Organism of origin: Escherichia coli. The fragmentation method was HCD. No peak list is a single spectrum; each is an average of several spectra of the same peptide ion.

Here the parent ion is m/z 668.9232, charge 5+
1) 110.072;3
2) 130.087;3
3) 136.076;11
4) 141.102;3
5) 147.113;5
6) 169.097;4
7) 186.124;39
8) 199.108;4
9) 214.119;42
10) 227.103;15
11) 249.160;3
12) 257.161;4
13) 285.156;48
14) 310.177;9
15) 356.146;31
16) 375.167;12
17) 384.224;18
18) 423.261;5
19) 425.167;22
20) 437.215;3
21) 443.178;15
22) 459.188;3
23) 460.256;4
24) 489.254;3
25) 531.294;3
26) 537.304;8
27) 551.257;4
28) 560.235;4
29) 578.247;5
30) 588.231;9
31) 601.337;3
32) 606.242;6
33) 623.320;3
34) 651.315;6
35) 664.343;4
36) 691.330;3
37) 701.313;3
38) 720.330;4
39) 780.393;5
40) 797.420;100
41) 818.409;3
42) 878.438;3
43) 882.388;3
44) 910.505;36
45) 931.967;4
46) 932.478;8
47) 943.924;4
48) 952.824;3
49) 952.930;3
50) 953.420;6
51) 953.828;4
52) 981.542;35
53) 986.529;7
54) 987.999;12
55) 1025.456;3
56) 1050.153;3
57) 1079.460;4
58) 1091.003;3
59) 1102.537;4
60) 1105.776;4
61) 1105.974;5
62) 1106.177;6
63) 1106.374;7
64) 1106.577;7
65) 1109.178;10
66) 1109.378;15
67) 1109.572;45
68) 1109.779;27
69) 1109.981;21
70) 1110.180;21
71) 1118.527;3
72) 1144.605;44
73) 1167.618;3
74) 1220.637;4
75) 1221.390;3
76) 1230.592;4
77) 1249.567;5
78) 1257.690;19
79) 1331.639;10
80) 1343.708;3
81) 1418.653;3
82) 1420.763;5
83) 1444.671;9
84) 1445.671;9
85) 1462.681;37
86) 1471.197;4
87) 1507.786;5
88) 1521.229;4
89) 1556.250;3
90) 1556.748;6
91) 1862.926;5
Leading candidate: NVAVFDTAFHQTM[+15.9949]PEESYLYALPYNLYK
Confidence: confident, 99%
Other possibilities: none found
Elemental formula: C156H222N34O46S
Monoisotopic mass: 3339.5798 Da
From protein: Acetate kinase (ackA, P0A6A3)
Protein's organism: Escherichia coli
Peak assignments: 147.113 y1, 310.177 y2, 423.261 y3, 537.304 y4, 797.420 y6, 910.505 y7, 981.542 y8, 1144.605 y9, 1257.690 y10, 1420.763 y11, 1507.786 y12, 1862.926 y15, 931.967 y15 2+, 214.119 b2, 285.156 b3, 384.224 b4, 531.294 b5, 818.409 b8, 1102.537 b10, 1230.592 b11, 1331.639 b12, 130.087 y1-NH3, 780.393 y6-NH3, 186.124 a2, 257.161 a3, 199.108 int. PE-CO, 227.103 int. PE, 356.146 int. PEE, 375.167 int. PYN, 443.178 int. PEES, 606.242 int. PEESY, 651.315 int. PYNLY, 110.072 H immonium, 136.076 Y immonium, 932.478 y15 2+ isotope